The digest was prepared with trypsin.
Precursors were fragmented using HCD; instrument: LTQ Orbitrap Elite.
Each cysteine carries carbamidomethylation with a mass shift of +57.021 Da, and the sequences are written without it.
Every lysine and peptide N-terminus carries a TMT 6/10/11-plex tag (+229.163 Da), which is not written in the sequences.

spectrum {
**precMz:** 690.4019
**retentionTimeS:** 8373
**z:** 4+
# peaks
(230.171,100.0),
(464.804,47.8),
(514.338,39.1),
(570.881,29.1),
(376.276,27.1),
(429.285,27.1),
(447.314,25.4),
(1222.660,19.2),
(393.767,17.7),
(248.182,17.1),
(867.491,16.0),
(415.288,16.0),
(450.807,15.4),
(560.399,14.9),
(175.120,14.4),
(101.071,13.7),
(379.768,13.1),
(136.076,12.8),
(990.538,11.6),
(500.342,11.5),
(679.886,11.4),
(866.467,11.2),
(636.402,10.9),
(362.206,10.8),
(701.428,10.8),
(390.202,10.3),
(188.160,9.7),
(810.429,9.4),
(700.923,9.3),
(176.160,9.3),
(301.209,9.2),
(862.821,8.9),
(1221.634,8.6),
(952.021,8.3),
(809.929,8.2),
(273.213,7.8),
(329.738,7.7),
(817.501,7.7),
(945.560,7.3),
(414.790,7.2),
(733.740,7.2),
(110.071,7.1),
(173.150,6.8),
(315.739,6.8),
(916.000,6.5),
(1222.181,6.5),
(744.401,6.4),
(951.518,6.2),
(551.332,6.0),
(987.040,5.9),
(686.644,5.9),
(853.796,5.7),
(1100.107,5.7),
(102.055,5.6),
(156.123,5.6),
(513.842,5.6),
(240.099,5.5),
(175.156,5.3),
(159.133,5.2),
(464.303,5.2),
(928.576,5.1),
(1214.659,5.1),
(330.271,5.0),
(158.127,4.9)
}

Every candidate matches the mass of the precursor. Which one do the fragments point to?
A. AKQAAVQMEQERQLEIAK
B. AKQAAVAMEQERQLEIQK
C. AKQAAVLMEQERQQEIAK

Pick C, AKQAAVLMEQERQQEIAK. The b and y ion matches total 15 for A, 12 for B and 24 for C.

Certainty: 0.99
Marked peaks:
101.07 immonium Q
102.06 immonium E
230.17 cleaved tag
273.21 a1
301.21 b1
329.74 b2++
376.28 y1
393.77 b3++
429.29 b4++
447.31 y2
464.80 b5++
514.34 b6++
551.33 y7++
560.40 y3
570.88 b7++
636.40 b8++
679.89 y9++
700.92 b9++
701.43 b9++ isotope
733.74 b15+++
744.40 y10++
809.93 y11++
810.43 y11++ isotope
817.50 y5
866.47 y12++
916.00 y13++
945.56 y6
951.52 y14++
952.02 y14++ isotope
987.04 y15++
1100.11 b15++